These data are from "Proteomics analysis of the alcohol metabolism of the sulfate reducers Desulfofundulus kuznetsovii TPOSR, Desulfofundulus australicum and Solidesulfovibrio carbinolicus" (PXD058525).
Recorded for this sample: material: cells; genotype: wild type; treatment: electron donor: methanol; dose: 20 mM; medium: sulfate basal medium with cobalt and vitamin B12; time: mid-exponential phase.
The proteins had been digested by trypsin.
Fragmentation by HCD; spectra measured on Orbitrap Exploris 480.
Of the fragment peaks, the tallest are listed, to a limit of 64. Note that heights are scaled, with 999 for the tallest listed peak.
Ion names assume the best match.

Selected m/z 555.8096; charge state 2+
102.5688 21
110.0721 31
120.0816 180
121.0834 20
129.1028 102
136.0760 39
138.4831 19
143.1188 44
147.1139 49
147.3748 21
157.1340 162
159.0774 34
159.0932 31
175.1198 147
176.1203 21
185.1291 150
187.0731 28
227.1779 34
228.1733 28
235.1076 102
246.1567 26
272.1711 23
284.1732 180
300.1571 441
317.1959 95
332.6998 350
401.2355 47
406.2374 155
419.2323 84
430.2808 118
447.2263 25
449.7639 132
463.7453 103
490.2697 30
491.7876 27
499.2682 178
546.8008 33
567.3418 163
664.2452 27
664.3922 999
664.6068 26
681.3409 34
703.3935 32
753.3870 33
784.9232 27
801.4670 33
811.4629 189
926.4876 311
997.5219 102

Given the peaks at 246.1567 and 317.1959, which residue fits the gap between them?
Delta = 71.0392; match: alanine (A) (residue mass 71.0371).

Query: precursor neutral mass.
1109.605 Da, i.e. (m/z − 1.00728) × 2.

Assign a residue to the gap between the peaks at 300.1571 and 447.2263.
The spacing comes out at 147.0692. That corresponds to phenylalanine (F), residue mass 147.0684.

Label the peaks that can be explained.
175.1198 y(1)+ +R; 246.1567 y(2)+ +A; 317.1959 y(3)+ +A; 430.2808 y(4)+ +L; 567.3418 y(5)+ +H; 284.1732 y(5)++; 664.3922 y(6)+ +P; 332.6998 y(6)++; 811.4629 y(7)+ +F; 406.2374 y(7)++; 926.4876 y(8)+ +D; 463.7453 y(8)++; 997.5219 y(9)+ +A; 499.2682 y(9)++; 185.1291 b(2)+ +LA; 300.1571 b(3)+ +D; 447.2263 b(4)+ +F; 681.3409 b(6)+ +PH; 490.2697 y(9)-H2O++; 157.1340 a(2)+; 419.2323 a(4)+; 546.8008 prec-H2O++; 159.0774 int. AD-CO; 187.0731 int. AD; 110.0721 immonium H; 120.0816 immonium F; 121.0834 immonium F iso1

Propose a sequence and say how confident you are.
  LADFPHLAAR - 99%

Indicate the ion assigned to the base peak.
At m/z 664.3922 the ion is y(6)+, which denotes the last 6 residues (PHLAAR), charge 1+.

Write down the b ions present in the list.
b2, b3, b4 and b6.